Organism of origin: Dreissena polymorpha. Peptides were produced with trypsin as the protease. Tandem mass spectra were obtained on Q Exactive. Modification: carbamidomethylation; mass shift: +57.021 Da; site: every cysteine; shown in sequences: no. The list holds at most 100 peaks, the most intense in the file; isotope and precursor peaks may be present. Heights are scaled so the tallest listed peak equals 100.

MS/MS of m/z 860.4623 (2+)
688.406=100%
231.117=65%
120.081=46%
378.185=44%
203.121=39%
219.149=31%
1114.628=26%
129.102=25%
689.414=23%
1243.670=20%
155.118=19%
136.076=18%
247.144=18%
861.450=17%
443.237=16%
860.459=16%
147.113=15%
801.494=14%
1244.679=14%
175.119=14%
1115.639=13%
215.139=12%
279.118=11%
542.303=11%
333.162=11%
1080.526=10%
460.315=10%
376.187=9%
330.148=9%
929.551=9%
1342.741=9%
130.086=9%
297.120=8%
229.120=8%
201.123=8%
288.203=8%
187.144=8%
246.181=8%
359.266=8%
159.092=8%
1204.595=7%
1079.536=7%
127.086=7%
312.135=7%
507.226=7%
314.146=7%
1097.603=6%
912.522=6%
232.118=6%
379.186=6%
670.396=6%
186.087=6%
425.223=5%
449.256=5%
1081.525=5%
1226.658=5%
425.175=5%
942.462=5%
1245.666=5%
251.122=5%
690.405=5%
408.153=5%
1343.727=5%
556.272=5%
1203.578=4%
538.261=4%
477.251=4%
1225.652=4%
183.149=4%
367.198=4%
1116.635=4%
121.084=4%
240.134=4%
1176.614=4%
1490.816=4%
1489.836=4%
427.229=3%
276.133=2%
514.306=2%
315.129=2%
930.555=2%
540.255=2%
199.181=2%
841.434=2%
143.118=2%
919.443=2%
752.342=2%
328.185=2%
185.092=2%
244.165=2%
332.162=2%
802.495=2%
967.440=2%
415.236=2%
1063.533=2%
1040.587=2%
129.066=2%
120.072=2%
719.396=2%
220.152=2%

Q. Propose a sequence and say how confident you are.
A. VMFVEGQQIPMTLVK (99%)

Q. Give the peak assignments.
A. y1 +K 147.113; y2 +V 246.181; y3 +L 359.266; y4 +T 460.315; y6 +PM 688.406; y7 +I 801.494; y8 +Q 929.551; y10 +GQ 1114.628; y11 +E 1243.670; y12 +V 1342.741; b2 +VM 231.117; b3 +F 378.185; b4 +V 477.251; b8 919.443; y1-H2O 129.102; y1-NH3 130.086; y6-H2O 670.396; y8-NH3 912.522; y9-NH3 1040.587; y10-NH3 1097.603; y11-H2O 1225.652; y11-NH3 1226.658; a2 203.121; a4 449.256; parent 2+ 860.459; int(GQ) 186.087; int(TL-CO) 187.144; int(VE-CO) 201.123; int(TL) 215.139; int(FV-CO) 219.149; int(VE) 229.120; int(FV) 247.144; int(MF-CO) 251.122; int(MF) 279.118; int(EGQ-H2O) 297.120; int(PMT-H2O) 312.135; int(GQQ) 314.146; int(EGQ) 315.129; int(PMT) 330.148; int(FVE) 376.187; int(GQQI) 427.229; int(MFVE) 507.226; int(PMTLV) 542.303; immonium F 120.081; immonium F iso1 121.084; int(FV-CO) iso1 220.152; b2 iso1 232.118; b3 iso1 379.186; y6 iso1 689.414; y7 iso1 802.495; y8 iso1 930.555; y10 iso1 1115.639; y10 iso2 1116.635; y11 iso1 1244.679

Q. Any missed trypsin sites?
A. None were missed.